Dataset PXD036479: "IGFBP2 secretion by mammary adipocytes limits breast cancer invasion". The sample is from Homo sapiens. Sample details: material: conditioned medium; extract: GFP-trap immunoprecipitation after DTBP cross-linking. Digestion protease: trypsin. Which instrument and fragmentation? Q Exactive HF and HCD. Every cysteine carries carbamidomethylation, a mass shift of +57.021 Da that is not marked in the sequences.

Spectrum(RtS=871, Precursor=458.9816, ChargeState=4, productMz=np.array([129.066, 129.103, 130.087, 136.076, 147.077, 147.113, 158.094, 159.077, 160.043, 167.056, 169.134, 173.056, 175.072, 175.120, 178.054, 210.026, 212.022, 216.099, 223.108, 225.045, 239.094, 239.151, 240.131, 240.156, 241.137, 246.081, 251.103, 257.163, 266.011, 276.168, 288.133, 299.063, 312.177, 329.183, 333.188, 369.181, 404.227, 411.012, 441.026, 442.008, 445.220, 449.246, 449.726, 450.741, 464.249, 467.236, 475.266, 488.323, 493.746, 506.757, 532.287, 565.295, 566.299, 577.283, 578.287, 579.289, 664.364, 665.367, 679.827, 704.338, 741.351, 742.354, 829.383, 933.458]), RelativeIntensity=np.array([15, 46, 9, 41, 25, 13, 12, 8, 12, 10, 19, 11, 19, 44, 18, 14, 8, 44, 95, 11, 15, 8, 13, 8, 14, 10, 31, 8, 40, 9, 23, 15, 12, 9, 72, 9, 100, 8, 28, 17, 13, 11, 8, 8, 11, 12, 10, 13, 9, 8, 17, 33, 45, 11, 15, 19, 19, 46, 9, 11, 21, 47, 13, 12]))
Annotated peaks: 158.09 = y1-NH3, 175.12 = y1, 216.10 = b2, 276.17 = y2, 329.18 = b3, 333.19 = y3, 369.18 = b4-NH3, 404.23 = y4, 467.24 = b9 2+, 475.27 = y5, 506.76 = b10-H2O 2+, 532.29 = y6, 565.30 = b11 2+, 577.28 = b6-NH3, 679.83 = b14 2+, 704.34 = y8, 742.35 = b16-NH3 2+, 933.46 = b9
ID: SQLGAHHTTPVGDGAAGTR
P(correct): 99%
Modified residues: none
Theoretical neutral mass: 1831.8925 Da
Explained intensity: 35%
Cleavages seen: 10 of 18
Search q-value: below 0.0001
From protein: Transmembrane protein 41B (TMEM41B, Q5BJD5)